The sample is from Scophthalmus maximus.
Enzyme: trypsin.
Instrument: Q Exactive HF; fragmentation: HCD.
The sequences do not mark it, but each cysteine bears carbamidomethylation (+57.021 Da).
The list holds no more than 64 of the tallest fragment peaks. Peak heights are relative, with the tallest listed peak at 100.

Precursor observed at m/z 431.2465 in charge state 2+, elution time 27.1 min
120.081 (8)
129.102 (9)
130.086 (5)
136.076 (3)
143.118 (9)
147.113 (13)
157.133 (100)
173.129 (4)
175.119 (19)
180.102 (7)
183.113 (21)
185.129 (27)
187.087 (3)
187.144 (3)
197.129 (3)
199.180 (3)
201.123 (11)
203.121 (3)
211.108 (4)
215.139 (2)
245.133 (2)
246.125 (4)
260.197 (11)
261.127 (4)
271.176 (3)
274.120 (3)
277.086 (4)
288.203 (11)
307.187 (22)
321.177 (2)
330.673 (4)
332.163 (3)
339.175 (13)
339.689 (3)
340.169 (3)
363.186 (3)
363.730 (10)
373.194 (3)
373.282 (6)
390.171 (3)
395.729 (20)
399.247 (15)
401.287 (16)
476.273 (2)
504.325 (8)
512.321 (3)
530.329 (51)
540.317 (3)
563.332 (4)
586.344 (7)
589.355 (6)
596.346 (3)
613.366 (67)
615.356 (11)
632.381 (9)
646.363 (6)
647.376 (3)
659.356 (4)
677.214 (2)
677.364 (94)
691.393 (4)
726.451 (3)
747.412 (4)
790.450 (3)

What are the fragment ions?
- a2, 157.133
- y1, 175.119
- b2, 185.129
- int(LM[Oxidation]), 261.127
- y2-NH3, 271.176
- int(M[Oxidation]E), 277.086
- y2, 288.203
- y5-NH3++, 330.673
- b3, 332.163
- y6-CH4SO++, 363.730
- int(LM[Oxidation]E), 390.171
- y6++, 395.729
- precursor-CH4SO++, 399.247
- y3, 401.287
- y4-H2O, 512.321
- y4, 530.329
- y5-CH4SO, 613.366
- y5-H2O, 659.356
- y5, 677.364
- y6-CH4SO, 726.451
- y6, 790.450

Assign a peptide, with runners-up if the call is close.
  ALM[Oxidation]ELLR - 99%

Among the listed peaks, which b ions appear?
b2 and b3.

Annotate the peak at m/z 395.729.
Ion y6++ is the peak at m/z 395.729: the last 6 residues (LMELLR), charge 2+.